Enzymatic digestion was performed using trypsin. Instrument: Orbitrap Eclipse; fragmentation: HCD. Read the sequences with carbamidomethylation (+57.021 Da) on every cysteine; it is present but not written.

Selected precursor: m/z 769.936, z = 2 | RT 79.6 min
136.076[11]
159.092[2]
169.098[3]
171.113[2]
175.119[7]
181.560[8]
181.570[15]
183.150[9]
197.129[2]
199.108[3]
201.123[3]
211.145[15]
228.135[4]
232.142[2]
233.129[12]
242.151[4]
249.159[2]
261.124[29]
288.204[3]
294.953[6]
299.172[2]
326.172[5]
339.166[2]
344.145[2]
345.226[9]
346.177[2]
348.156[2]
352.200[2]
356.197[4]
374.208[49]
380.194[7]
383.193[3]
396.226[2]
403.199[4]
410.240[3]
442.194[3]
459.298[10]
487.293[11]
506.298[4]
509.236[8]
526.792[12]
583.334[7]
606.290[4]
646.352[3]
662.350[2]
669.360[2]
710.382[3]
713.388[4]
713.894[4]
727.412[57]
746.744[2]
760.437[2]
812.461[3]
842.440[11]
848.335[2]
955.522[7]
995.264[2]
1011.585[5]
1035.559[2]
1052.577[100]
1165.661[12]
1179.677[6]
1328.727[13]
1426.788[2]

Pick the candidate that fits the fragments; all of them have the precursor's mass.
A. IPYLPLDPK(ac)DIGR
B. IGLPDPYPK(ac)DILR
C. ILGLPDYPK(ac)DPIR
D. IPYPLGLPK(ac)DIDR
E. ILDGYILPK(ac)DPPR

A

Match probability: 99%
Explained peaks: 136.076 imm. Y; 171.113 internal IG; 175.119 y1; 183.150 a2; 211.145 b2; 232.142 y2; 233.129 internal PY-CO; 261.124 internal PY; 326.172 internal PLD; 345.226 y3; 356.197 b3-H2O; 374.208 b3; 383.193 internal DPK(ac); 459.298 a4; 487.293 b4; 526.792 y9++; 583.334 y10++; 710.382 y6-NH3; 713.388 y12++; 713.894 y12++ isotope; 727.412 y6; 812.461 b7; 842.440 y7; 955.522 y8; 1035.559 y9-NH3; 1052.577 y9; 1165.661 y10; 1328.727 y11